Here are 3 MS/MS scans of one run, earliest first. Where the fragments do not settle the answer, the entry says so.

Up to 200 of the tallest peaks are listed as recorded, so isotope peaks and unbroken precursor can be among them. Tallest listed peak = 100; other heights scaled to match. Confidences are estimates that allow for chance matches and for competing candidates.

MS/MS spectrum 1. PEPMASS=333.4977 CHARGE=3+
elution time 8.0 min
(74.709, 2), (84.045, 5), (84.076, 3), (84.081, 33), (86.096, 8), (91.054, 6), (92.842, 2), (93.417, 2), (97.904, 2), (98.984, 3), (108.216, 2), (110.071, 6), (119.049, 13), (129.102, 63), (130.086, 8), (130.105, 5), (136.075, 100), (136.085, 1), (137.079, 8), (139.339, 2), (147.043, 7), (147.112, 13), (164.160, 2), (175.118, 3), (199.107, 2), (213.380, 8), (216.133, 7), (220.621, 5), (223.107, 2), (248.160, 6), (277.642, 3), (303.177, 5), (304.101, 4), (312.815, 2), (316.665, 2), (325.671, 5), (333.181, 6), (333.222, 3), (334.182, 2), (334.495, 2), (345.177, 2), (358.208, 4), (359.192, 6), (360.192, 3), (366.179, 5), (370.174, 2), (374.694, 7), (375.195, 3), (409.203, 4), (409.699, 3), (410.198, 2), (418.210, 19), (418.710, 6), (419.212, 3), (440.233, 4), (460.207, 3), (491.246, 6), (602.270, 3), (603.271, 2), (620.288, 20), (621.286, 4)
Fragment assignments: 147.112 [y1 +K], 248.160 [y2 +T], 491.246 [y4 +DQ], 620.288 [y5 +E], 374.694 [y6++ +K], 418.210 [y7++ +S], 129.102 [y1-H2O], 130.086 [y1-NH3], 358.208 [y3-H2O], 359.192 [y3-NH3], 366.179 [y6-NH3++], 409.203 [y7-H2O++], 409.699 [y7-NH3++], 223.107 [a2], 216.133 [internal SK], 345.177 [internal SKE], 84.045 [E-H2O immonium], 84.081 [K-NH3 immonium], 136.075 [Y immonium], 130.105 [y1-H2O M+1], 137.079 [Y immonium M+1], 360.192 [y3-NH3 M+1], 375.195 [y6++ M+1], 410.198 [y7-NH3++ M+1], 418.710 [y7++ M+1], 419.212 [y7++ M+2], 621.286 [y5 M+1]
Shortlist: {"YSKEDQTK": "very high, 99%"}

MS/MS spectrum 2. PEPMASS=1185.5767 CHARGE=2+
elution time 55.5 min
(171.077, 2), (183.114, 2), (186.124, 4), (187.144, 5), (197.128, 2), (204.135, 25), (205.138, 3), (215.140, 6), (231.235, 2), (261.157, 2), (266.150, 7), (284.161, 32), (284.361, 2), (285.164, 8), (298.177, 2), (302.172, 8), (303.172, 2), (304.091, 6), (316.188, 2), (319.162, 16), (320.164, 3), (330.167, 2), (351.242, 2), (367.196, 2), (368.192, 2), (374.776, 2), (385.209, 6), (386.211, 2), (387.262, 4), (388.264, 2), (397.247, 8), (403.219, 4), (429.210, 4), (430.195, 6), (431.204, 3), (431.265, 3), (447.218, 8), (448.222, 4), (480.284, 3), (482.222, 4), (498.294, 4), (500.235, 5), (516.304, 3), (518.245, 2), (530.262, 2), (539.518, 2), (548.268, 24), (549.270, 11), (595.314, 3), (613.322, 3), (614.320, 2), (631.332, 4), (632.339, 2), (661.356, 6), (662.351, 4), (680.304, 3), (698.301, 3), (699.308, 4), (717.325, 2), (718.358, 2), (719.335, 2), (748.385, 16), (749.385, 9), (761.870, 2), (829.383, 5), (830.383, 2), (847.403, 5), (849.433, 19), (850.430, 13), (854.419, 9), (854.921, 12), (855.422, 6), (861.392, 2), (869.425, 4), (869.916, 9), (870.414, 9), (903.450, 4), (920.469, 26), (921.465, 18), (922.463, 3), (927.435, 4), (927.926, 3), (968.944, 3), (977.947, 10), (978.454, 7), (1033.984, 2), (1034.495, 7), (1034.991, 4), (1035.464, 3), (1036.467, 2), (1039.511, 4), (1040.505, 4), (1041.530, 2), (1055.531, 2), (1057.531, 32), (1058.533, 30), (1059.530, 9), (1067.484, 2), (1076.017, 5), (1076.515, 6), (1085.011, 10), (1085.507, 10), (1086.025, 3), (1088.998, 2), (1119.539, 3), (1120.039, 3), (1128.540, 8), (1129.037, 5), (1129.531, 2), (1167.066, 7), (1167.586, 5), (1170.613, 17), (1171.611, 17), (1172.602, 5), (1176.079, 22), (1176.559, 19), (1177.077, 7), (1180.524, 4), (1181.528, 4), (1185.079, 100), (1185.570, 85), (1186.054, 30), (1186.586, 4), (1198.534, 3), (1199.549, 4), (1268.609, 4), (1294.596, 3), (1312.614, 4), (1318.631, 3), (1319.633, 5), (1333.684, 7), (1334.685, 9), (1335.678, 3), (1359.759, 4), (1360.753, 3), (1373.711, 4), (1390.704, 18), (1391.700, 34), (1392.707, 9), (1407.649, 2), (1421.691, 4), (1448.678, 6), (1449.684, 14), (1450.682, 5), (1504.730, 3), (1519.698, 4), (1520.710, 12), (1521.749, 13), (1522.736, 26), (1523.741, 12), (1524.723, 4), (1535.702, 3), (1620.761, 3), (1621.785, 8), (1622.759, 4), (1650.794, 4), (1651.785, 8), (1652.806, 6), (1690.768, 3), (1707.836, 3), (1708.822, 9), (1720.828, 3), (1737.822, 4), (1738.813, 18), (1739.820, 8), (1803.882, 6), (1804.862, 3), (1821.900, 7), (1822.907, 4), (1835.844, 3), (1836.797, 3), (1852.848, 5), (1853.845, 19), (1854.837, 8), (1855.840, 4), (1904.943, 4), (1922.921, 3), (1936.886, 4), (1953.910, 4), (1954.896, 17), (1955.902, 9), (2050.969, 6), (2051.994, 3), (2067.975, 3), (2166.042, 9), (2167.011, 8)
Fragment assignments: no ion series assigned
Shortlist: not identified

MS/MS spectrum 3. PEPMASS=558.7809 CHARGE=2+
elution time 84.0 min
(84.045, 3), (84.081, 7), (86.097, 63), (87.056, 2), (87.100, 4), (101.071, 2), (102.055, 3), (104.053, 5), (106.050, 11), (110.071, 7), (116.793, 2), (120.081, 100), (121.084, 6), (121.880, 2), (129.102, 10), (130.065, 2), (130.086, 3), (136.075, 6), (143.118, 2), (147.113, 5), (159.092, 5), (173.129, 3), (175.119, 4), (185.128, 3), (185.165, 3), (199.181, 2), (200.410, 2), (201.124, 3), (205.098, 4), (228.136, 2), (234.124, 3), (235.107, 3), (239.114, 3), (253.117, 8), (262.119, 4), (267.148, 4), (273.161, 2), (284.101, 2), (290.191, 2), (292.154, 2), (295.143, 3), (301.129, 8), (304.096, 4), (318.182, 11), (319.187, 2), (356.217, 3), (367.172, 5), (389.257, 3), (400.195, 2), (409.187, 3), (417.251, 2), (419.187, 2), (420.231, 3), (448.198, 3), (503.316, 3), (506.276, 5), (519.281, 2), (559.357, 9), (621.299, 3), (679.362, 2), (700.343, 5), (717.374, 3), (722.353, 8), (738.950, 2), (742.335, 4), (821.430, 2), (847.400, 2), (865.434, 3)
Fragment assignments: 106.050 [y1 +S], 253.117 [y2 +F], 205.098 [b2 +FG], 318.182 [b3 +L], 417.251 [b4 +V], 717.374 [b6 +WN], 235.107 [y2-H2O], 700.343 [b6-NH3], 389.257 [a4], 234.124 [internal NF-CO], 262.119 [internal NF], 267.148 [internal FF-CO], 295.143 [internal FF], 301.129 [internal WN], 409.187 [internal NFF], 448.198 [internal WNF], 86.097 [L/I immonium], 87.056 [N immonium], 120.081 [F immonium], 159.092 [W immonium], 87.100 [L/I immonium M+1], 121.084 [F immonium M+1], 319.187 [b3 M+1]
Shortlist: {"FGLVWNFFS": "moderate, 80%"}

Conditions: Origin (species): Maribacter sp. MAR_2009_72. Sample conditions: strain: MAR_2009_72 (DSM 29384); material: cells; medium: HaHa_100V with 0.3 g/L casamino acids; treatment: galactose; dose: 2 g/L; time: harvest at OD600 0.25. The protein sample was treated with trypsin for digestion. Instrument and fragmentation method: Q Exactive HF, HCD.